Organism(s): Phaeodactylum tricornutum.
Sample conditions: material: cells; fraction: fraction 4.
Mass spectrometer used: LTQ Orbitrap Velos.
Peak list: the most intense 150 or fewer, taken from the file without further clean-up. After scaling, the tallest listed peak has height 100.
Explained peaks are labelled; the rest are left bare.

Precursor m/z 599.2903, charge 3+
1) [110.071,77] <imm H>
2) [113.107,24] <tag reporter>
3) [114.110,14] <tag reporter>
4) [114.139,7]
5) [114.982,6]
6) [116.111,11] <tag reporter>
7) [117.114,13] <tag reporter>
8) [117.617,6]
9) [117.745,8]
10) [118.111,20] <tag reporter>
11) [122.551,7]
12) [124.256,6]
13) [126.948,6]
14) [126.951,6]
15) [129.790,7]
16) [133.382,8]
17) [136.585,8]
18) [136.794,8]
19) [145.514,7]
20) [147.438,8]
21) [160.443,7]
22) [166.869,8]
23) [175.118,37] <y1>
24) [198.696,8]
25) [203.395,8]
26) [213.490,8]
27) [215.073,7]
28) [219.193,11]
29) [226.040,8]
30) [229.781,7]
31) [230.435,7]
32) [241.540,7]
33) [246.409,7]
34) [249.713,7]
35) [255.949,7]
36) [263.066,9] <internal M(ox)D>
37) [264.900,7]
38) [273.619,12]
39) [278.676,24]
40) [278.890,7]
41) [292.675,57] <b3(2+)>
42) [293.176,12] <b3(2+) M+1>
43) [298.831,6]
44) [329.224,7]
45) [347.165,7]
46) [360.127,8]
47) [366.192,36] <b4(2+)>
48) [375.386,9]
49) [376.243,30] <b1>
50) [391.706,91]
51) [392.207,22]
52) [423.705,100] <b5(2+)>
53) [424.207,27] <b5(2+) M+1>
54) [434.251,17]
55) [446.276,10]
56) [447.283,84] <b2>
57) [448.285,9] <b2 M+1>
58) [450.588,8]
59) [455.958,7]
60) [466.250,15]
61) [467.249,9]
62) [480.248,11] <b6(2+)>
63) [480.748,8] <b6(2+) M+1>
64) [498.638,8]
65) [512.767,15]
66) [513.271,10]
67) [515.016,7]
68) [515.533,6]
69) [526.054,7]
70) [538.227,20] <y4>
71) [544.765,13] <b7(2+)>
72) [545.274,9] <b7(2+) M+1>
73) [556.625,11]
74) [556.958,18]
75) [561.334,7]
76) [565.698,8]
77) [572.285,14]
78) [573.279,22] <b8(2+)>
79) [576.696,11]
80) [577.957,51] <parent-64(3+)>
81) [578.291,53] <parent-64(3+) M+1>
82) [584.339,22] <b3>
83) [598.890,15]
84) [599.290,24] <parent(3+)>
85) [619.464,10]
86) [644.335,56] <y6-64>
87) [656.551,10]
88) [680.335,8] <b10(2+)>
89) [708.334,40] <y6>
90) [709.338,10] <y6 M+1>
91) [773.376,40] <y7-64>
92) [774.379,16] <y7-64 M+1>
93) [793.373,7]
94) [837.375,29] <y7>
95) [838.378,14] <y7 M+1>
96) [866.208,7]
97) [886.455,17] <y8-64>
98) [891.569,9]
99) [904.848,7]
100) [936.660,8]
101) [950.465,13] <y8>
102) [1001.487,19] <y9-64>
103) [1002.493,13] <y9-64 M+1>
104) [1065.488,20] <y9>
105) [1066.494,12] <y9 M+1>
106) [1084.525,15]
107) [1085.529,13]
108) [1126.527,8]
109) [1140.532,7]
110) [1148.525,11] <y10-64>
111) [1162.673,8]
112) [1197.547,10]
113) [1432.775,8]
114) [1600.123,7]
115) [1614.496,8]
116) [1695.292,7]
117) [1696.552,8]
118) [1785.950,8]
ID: (itraq8)-AAHM(ox)DLEGITM(ox)DR
Reliability: 0.99
PTMs: an iTRAQ 8-plex tag on the N-terminus, oxidation on M4 and oxidation on M11
Monoisotopic mass: 1794.8547 Da
Share of listed intensity explained: 59%
Bonds covered: 11 of 12
Order not fixed by the main ion series: M11-D12